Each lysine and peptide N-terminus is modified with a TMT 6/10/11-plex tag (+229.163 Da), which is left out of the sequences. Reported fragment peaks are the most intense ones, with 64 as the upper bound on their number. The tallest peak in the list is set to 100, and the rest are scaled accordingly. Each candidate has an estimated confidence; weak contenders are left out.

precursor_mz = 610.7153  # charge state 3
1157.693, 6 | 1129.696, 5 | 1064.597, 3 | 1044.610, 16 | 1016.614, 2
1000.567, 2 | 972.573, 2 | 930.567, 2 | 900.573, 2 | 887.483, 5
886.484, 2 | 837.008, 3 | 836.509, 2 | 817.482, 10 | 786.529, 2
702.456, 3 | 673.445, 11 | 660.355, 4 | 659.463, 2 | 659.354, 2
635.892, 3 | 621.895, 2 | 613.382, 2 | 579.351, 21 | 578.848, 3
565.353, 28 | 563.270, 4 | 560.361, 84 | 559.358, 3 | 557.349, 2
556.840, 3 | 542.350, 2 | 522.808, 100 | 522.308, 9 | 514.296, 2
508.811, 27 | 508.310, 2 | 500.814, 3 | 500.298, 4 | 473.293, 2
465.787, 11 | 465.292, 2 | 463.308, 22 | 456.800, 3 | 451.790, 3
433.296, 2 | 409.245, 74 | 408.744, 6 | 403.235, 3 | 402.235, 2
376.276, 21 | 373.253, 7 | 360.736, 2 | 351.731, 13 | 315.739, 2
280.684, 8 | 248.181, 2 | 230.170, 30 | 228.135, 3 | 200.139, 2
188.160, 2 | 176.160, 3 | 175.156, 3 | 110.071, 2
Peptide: KDDINLLPSK
How sure: high, 99%
Elemental formula: C74[13C]12H147N16[15N]3O23; Calculated monoisotopic mass: 1829.1231 Da; Protein's organism: Homo sapiens; Residues whose order the peaks leave open: K1-D2
What each peak is:
* 376.276 = y_1
* 463.308 = y_2
* 560.361 = y_3
* 280.684 = y_3 2+
* 673.445 = y_4
* 786.529 = y_5
* 900.573 = y_6
* 702.456 = b_2
* 351.731 = b_2 2+
* 817.482 = b_3
* 409.245 = b_3 2+
* 930.567 = b_4
* 465.787 = b_4 2+
* 1044.610 = b_5
* 522.808 = b_5 2+
* 1157.693 = b_6
* 579.351 = b_6 2+
* 635.892 = b_7 2+
* 542.350 = y_3-H2O
* 514.296 = b_5-NH3 2+
* 1016.614 = a_5
* 1129.696 = a_6
* 200.139 = int(IN-CO)
* 228.135 = int(IN)
* 230.170 = cleaved tag

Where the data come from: Sample: Homo sapiens. The digest was prepared with trypsin. Data were collected with HCD fragmentation on LTQ Orbitrap.